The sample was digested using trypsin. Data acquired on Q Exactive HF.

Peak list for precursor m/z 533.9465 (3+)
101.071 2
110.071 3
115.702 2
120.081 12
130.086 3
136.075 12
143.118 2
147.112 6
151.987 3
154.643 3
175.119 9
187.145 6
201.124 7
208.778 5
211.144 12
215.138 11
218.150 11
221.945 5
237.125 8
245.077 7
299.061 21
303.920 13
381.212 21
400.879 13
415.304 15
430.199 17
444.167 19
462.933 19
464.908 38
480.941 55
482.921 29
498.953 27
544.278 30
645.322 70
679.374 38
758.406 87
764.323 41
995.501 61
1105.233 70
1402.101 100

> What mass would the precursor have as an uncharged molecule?
1598.818 Da, which is the difference m/z − 1.00728 multiplied by 3.

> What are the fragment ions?
147.112 -> y1 | 218.150 -> y2 | 381.212 -> y3 | 544.278 -> y4 | 645.322 -> y5 | 758.406 -> y6 | 444.167 -> b5 | 130.086 -> y1-NH3 | 201.124 -> y2-NH3 | 101.071 -> a2 | 136.075 -> imm Y

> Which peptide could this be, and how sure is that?
AGADELATLLTYYAK
How sure: 99%

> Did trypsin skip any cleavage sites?
There are none.